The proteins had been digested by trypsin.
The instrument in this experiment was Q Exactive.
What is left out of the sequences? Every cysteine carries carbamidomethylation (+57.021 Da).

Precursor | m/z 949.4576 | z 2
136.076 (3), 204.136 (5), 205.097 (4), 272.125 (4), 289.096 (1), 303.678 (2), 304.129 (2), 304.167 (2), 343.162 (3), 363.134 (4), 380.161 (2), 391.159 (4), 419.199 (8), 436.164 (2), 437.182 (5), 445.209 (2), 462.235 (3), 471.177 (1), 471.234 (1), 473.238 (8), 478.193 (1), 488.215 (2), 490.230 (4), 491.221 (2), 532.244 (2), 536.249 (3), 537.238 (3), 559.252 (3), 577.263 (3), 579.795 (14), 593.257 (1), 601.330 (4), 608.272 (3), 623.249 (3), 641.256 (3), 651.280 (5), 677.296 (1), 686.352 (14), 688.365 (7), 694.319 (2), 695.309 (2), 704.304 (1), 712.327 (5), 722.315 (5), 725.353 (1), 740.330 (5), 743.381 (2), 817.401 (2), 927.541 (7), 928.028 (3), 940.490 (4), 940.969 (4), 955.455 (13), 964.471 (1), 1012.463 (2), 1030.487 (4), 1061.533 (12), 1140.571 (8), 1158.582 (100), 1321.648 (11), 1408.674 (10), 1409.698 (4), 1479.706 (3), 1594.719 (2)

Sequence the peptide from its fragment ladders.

Precursor neutral mass is 1896.901 Da (m/z 949.4576, charge state 2+).

Here is the y series, read from the C-terminus and starting from water plus a proton (19.018):
y2 204.136: +185.118 = a gap that could be G + K
y ion 473.238: +269.102 = an unresolved gap
y ion 601.330: +128.092 = K
y ion 688.365: +87.035 = S
y ion 817.401: +129.036 = E
y ion 964.471: +147.070 = F
y ion 1061.533: +97.062 = P
y ion 1158.582: +97.049 = P
y ion 1321.648: +163.066 = Y
y ion 1408.674: +87.026 = S
y ion 1479.706: +71.032 = A
y ion 1594.719: +115.013 = D
Step from the final y ion to the whole peptide (MH+): 303.19 = a gap that could be F + R

b series, read from the N-terminus, beginning at a proton (1.007):
b2 205.097: +204.090 = a gap that could be F + G
b3 304.167: +99.070 = V
b4 419.199: +115.032 = D
b5 490.230: +71.031 = A
b6 577.263: +87.033 = S
b7 740.330: +163.067 = Y

Partial sequence: [204.090]VDASYPPFESK[269.102][185.118].

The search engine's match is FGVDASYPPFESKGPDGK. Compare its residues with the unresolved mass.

204.090 = FG (calculated 204.090)
269.102 = GPD (calculated 269.101)
185.118 = GK (calculated 185.116)
Peptide mass: 1896.889 Da (calculated).

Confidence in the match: near certain
Peak assignments:
136.076	Y immonium
204.136	y2
205.097	b2
272.125	internal GVD
304.167	b3
343.162	internal GVDA
419.199	b4
445.209	internal SYPP
462.235	a5
473.238	y5
490.230	b5
559.252	b6-H2O
577.263	b6
579.795	y11 2+
601.330	y6
686.352	internal PPFESK
688.365	y7
712.327	a7
722.315	b7-H2O
740.330	b7
817.401	y8
964.471	y9
1061.533	y10
1140.571	y11-H2O
1158.582	y11
1321.648	y12
1408.674	y13
1479.706	y14
1594.719	y15